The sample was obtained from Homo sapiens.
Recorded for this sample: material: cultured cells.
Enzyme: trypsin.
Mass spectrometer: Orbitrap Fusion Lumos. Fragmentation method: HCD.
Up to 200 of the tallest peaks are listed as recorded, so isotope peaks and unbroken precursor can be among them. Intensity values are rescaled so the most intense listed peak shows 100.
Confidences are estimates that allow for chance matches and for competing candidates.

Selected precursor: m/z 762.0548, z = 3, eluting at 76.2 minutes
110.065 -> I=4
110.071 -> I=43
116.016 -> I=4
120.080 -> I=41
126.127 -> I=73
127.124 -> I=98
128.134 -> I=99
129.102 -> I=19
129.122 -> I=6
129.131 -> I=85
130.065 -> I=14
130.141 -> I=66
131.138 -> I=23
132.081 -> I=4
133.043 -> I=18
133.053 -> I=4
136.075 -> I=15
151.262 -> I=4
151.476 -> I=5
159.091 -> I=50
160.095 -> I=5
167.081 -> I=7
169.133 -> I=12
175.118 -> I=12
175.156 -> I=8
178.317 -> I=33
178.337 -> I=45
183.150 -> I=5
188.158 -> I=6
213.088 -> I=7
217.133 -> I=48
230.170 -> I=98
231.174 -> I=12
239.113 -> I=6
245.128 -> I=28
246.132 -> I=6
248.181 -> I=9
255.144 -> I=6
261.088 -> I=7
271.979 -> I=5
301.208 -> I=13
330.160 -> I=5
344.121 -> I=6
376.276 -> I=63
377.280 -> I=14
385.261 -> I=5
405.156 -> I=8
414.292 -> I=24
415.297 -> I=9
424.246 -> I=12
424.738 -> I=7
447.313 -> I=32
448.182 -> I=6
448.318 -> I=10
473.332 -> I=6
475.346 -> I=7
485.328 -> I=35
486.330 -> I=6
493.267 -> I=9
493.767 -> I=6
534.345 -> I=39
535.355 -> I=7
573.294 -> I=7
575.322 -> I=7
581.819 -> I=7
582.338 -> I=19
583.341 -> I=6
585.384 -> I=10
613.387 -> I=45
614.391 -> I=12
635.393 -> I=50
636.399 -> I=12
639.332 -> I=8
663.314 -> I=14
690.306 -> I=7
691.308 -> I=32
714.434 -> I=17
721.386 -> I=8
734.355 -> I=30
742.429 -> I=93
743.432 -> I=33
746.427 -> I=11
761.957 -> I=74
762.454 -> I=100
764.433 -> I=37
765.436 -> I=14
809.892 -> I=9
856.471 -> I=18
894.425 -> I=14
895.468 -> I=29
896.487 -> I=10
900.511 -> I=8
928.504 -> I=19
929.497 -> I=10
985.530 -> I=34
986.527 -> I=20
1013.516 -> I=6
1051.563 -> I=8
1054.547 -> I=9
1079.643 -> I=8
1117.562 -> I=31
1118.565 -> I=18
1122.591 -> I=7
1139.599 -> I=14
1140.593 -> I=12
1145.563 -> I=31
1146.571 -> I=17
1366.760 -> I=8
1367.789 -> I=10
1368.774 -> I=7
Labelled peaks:
| m/z | ion |
|---|---|
| 376.276 | y1 |
| 447.313 | y2 |
| 534.345 | y3 |
| 635.393 | y4 |
| 764.433 | y5 |
| 895.468 | y6 |
| 1139.599 | y8 |
| 301.208 | b1 |
| 414.292 | b2 |
| 485.328 | b3 |
| 613.387 | b4 |
| 742.429 | b5 |
| 928.504 | b6 |
| 985.530 | b7 |
| 1145.563 | b8 |
| 746.427 | y5-18 |
| 714.434 | a5 |
| 900.511 | a6 |
| 1117.562 | a8 |
| 217.133 | internal PF-28 |
| 245.128 | internal PF |
| 261.088 | internal ME |
| 120.080 | immonium F |
| 133.043 | immonium C(cam) |
| 159.091 | immonium W |
| 230.170 | intact tag |
| 126.127 | reporter |
| 127.124 | reporter |
| 128.134 | reporter |
| 129.131 | reporter |
| 130.141 | reporter |
| 131.138 | reporter |
| 160.095 | immonium W M+1 |
| 231.174 | intact tag M+1 |
| 246.132 | internal PF M+1 |
| 377.280 | y1 M+1 |
| 415.297 | b2 M+1 |
| 448.318 | y2 M+1 |
| 486.330 | b3 M+1 |
| 614.391 | b4 M+1 |
| 636.399 | y4 M+1 |
| 743.432 | b5 M+1 |
| 765.436 | y5 M+1 |
| 986.527 | b7 M+1 |
| 1118.565 | a8 M+1 |
| 1140.593 | y8 M+1 |
| 1146.571 | b8 M+1 |
ID: (tmt)-ALAQEWGC(cam)PFMETSAK(tmt) (0.99)
Molecular formula: C96[13C]8H160N22[15N]2O29S2
Precursor error: -0.3 ppm
Explained intensity: 66%
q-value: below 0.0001
From protein: Ras-related protein Rap-2c (RAP2C, Q9Y3L5)
Species: Homo sapiens
Observed mass: 2283.143 Da